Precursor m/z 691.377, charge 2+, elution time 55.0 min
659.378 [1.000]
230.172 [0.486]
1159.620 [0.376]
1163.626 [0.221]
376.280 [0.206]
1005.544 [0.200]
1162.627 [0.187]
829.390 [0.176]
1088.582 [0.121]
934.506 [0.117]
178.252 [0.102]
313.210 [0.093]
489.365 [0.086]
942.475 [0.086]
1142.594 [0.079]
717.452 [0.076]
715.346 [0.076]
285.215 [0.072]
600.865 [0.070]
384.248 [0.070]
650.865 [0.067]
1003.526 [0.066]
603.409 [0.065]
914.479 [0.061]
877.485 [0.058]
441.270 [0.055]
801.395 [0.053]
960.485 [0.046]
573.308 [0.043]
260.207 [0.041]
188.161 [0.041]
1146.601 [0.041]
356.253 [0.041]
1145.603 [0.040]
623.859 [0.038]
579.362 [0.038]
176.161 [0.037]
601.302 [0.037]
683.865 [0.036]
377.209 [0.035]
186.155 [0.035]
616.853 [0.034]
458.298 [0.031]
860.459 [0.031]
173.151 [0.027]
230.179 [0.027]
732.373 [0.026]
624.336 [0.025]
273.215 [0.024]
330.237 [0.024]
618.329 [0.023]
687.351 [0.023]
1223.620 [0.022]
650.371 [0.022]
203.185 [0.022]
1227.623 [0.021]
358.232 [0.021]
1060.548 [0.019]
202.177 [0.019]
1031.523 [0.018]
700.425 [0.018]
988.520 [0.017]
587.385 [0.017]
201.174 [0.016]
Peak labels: y1 +K(+229.16) at 376.280, y2 +L at 489.365, y3 +N at 603.409, y4 +N at 717.452, y5 +C(+57.02) at 877.485, y6 +G at 934.506, y7 +A at 1005.544, b1 +(+229.16)-M(+15.99) at 377.209, y4-NH3 at 700.425, y5-NH3 at 860.459, y7-NH3 at 988.520, b2-CH4SO at 384.248, b3-CH4SO at 441.270, b4-CH4SO at 601.302, b5-CH4SO at 715.346, b6-CH4SO at 829.390, b7-CH4SO at 942.475, precursor-CH4SO^2 at 659.378, cleaved tag at 230.172
Ranking:
1) (+229.16)-M(+15.99)AGC(+57.02)NNLK(+229.16) (0.99)
Mods: a TMT 6/10/11-plex tag on the N-terminus, oxidation on M1, carbamidomethylation on C4 and a TMT 6/10/11-plex tag on K8; Molecular formula: C51[13C]8H102N14[15N]2O17S2; Theoretical neutral mass: 1380.7259 Da; Intensity explained: 54%; Neutral mass: 1380.739 Da

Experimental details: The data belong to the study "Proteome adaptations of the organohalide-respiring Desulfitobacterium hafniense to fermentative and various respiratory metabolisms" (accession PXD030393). The sample was sourced from Desulfitobacterium hafniense DCB-2. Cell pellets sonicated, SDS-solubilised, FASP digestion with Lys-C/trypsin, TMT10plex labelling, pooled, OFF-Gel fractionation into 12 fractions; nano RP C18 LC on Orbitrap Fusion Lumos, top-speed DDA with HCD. Experimental condition: strain: DCB-2; material: cells; extract: OFF-Gel peptide fraction; fraction: 12. Protease: trypsin. Instrument used: Orbitrap Fusion Lumos. Fragmentation used: HCD.